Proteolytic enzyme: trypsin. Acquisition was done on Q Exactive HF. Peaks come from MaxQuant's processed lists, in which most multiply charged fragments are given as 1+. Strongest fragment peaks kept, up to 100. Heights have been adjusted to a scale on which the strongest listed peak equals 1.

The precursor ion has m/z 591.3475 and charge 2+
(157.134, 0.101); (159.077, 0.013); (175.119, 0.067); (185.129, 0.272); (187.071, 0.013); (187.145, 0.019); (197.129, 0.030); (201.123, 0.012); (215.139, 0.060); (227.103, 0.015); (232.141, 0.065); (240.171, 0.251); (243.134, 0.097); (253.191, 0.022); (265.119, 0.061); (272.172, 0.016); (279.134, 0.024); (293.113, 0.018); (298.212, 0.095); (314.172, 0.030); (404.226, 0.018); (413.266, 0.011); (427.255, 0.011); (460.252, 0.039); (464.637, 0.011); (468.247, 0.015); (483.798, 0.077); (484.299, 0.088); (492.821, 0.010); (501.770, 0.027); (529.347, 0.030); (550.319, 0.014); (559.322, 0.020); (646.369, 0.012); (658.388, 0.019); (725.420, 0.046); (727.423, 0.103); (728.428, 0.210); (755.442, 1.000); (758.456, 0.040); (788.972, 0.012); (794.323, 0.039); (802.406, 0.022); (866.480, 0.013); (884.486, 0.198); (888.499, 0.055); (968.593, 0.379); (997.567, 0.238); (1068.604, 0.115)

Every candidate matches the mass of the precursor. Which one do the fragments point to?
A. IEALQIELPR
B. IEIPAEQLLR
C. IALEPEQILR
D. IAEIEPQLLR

Best fit: C

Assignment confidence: 99%
Assigned peaks: 175.119 = y1, 529.347 = y4, 658.388 = y5, 755.442 = y6, 884.486 = y7, 997.567 = y8, 1068.604 = y9, 185.129 = b2, 298.212 = b3, 427.255 = b4, 866.480 = y7-18, 157.134 = a2, 215.139 = LE-28 internal, 227.103 = EP internal, 243.134 = LE internal, 314.172 = ALE internal, 468.247 = PEQI internal